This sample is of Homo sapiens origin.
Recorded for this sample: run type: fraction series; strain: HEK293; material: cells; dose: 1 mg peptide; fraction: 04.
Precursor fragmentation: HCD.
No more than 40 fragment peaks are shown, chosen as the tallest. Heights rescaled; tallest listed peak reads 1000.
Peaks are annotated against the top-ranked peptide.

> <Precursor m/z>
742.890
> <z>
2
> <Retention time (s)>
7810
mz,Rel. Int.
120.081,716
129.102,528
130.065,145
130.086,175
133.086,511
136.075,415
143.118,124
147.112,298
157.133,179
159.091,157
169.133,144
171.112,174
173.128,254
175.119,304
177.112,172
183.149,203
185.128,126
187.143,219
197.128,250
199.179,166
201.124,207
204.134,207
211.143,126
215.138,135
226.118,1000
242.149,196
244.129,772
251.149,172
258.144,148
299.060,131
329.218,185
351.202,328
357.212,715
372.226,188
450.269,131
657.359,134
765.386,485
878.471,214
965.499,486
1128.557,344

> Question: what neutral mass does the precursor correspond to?
1483.765 Da, the result of (m/z minus 1.00728) times 2.

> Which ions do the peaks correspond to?
147.112: y1+ +K
204.134: y2+ +G
351.202: y3+ +F
450.269: y4+ +V
765.386: y8+
878.471: y9+ +I
965.499: y10+ +S
1128.557: y11+ +Y
244.129: b2+ +(carb)-SL
357.212: b3+ +L
129.102: y1-H2O+
130.086: y1-NH3+
226.118: b2-H2O+
329.218: a3+
143.118: int IG-CO
171.112: int IG
173.128: int SI-CO
201.124: int SI
258.144: int SIG
120.081: immonium F
136.075: immonium Y

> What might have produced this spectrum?
(carb)-SLLYSIGNGSVFGK
Estimated probability: 0.99
Not ruled out: -

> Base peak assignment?
m/z 226.118 is assigned as b2-H2O+, that is, the first 2 residues (SL), charge 1+ after loss of water.

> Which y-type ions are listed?
y1, y2, y3, y4, y8, y9, y10 and y11.